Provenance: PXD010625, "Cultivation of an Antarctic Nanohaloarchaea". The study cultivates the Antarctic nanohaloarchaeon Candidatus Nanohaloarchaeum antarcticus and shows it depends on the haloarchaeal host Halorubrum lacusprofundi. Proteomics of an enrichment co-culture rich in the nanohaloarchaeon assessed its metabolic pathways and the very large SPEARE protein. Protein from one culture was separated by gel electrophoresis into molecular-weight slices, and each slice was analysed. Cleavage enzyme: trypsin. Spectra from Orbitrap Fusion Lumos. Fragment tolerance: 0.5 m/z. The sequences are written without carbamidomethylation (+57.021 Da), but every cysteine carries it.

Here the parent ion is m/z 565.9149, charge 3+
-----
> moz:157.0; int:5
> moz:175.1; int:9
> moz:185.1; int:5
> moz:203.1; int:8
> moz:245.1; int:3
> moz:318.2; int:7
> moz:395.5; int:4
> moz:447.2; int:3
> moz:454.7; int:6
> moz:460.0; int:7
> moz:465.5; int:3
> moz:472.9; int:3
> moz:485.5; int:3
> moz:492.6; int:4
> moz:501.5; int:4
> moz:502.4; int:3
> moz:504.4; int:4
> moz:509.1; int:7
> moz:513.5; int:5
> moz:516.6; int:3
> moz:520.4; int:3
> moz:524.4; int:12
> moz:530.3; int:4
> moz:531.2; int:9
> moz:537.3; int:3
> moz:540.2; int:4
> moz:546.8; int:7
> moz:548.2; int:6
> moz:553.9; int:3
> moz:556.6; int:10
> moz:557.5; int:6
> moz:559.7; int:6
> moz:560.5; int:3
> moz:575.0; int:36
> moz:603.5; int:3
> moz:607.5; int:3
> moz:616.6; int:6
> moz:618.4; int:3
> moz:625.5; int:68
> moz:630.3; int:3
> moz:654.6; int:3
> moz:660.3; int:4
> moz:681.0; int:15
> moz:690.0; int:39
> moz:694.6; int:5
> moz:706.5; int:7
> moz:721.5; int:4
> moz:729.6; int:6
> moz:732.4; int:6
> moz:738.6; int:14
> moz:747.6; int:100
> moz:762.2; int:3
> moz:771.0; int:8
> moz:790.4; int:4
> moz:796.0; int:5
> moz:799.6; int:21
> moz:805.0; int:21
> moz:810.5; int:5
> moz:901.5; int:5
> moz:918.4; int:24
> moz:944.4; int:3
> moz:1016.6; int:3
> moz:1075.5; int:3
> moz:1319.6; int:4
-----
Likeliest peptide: SDDETTEETERIDR (very strong, 99%)
Mods: none; Calculated mass: 1694.7231 Da; Error: -0.1 ppm; Bond coverage: 8 of 13; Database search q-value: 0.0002; Order taken from the database: E8-D13
Fragment matches:
* 175.1 = y1
* 918.4 = y7
* 524.4 = y8++
* 575.0 = y9++
* 625.5 = y10++
* 690.0 = y11++
* 747.6 = y12++
* 805.0 = y13++
* 203.1 = b2
* 318.2 = b3
* 447.2 = b4
* 548.2 = b5
* 681.0 = y11-H2O++
* 185.1 = b2-H2O
* 530.3 = b5-H2O
* 531.2 = b5-NH3 or y13-H2O+++
* 738.6 = y12-H2O++ or y12-NH3++